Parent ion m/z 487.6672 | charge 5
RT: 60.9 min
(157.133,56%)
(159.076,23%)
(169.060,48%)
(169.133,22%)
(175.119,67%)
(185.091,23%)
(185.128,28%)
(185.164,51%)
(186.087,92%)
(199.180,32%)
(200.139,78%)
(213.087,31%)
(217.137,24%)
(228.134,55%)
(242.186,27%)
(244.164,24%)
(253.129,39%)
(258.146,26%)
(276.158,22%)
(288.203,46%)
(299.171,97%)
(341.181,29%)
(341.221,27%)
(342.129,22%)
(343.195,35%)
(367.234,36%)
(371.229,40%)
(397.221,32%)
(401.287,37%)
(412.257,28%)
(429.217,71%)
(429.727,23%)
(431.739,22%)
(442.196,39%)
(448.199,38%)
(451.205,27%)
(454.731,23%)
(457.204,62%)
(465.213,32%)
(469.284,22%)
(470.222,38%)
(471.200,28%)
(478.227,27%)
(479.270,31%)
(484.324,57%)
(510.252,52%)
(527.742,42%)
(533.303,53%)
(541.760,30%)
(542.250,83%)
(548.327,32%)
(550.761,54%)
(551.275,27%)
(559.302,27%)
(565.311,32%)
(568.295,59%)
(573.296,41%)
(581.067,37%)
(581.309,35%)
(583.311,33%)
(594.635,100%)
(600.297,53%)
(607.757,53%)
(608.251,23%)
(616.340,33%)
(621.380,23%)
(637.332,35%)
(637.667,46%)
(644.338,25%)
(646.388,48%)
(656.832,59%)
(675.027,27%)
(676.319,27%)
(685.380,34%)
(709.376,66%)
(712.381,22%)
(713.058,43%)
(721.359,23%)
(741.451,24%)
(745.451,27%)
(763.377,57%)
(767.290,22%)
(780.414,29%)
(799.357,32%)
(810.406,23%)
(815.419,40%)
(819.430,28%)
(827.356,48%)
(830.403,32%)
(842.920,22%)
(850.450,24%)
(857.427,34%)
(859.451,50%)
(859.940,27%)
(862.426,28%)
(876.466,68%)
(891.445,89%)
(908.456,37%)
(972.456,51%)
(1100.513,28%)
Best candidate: IANLLKPDKEIVQDGDHM(ox)IIR (0.99)
Calculated mass: 2433.3050 Da; Mass error: -2.2 ppm; Cleavages seen: 17 of 20; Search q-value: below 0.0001; Species: Homo sapiens
Peak identities: 175.119 [y1], 288.203 [y2], 401.287 [y3], 548.327 [y4], 685.380 [y5], 343.195 [y5^2], 857.427 [y7], 429.217 [y7^2], 972.456 [y8], 1100.513 [y9], 550.761 [y9^2], 600.297 [y10^2], 656.832 [y11^2], 721.359 [y12^2], 842.920 [y14^2], 891.445 [y15^2], 594.635 [y15^3], 637.332 [y16^3], 675.027 [y17^3], 185.128 [b2], 299.171 [b3], 412.257 [b4], 484.324 [y4-64], 621.380 [y5-64], 397.221 [y7-64^2], 908.456 [y8-64], 541.760 [y9-18^2], 542.250 [y9-17^2], 568.295 [y10-64^2], 859.451 [y15-64^2], 367.234 [b7-17^2], 157.133 [a2], 341.181 [int. KPD], 341.221 [int. NLL], 371.229 [int. KEI], 470.222 [int. PDKE], 583.311 [int. PDKEI], 637.667 [y16^3 isotope]

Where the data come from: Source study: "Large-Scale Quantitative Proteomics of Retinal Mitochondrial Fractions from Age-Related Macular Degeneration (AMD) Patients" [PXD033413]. The analysed material came from Homo sapiens. The digesting enzyme was trypsin. Source instrument: Orbitrap Fusion Lumos.